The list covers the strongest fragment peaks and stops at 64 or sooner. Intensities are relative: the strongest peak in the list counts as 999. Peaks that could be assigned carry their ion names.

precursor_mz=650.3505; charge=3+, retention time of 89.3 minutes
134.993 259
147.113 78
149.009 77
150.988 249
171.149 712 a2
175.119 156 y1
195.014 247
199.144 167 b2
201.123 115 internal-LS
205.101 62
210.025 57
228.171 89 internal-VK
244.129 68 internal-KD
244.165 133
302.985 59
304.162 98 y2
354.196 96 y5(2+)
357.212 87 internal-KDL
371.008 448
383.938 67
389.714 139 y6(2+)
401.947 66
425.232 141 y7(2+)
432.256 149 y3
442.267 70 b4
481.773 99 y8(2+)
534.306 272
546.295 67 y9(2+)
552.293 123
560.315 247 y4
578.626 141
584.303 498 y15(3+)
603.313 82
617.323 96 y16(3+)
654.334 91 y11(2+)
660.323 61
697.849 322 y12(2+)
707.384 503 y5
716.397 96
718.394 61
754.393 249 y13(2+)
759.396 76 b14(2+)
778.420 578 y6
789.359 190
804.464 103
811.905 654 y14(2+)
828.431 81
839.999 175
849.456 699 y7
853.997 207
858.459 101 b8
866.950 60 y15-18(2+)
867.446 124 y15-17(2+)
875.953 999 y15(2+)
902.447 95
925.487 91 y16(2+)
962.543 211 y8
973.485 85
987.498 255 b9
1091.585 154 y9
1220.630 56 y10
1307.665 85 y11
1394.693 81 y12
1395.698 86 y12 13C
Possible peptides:
1) VVKDLSSEELAAFQKER, probability 99%
Modifications: none
Formula: C85H141N23O29
Theoretical neutral mass: 1948.0266 Da
Bonds covered: 16 of 16
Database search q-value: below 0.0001
Protein match: Large ribosomal subunit protein uL11m (MRPL11, Q9Y3B7)
Protein's organism: Homo sapiens
Neutral mass: 1948.030 Da
Order taken from the database: none

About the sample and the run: Species listed for the study: Homo sapiens and Mus musculus. Digested with trypsin. The spectra were recorded on Q Exactive.